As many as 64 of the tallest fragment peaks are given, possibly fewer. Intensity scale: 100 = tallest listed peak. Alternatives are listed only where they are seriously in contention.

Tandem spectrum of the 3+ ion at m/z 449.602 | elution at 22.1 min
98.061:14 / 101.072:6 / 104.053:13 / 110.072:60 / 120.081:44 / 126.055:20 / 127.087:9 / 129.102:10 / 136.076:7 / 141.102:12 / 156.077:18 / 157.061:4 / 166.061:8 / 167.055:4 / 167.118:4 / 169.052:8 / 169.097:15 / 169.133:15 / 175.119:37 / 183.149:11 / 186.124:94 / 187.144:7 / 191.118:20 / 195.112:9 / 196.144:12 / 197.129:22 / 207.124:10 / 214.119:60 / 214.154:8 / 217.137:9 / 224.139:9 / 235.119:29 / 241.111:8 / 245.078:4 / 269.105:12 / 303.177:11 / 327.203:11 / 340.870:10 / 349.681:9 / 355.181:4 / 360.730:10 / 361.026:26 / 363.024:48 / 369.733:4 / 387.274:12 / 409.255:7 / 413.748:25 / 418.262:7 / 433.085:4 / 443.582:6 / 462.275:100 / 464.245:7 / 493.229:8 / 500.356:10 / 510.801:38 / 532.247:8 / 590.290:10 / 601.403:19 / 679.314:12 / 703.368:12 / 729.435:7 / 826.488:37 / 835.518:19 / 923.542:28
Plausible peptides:
1. NVIPPPNQALKR, probability 99%
Mods: none
Monoisotopic mass: 1345.7830 Da
Explained intensity: 40%
Cleavages seen: 6 of 11
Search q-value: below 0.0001
From protein: Metal-dependent hydrolase (CCNA_00695, A0A0H3C7L1)
Residues: 211-222
Precursor neutral mass: 1345.784 Da
Fragment ions:
- 101.072: Q immonium
- 175.119: y1
- 186.124: a2
- 214.119: b2
- 327.203: b3
- 340.870: y9+++
- 413.748: y7++
- 462.275: y8++
- 510.801: y9++
- 729.435: y6
- 826.488: y7
- 923.542: y8

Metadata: Taxonomy: Caulobacter vibrioides. Experimental condition: strain: NA1000 derivative; material: cells; extract: anti-FLAG co-immunoprecipitation after formaldehyde crosslinking. Digestion protease: trypsin. Spectra from Q Exactive Plus, fragmentation method HCD.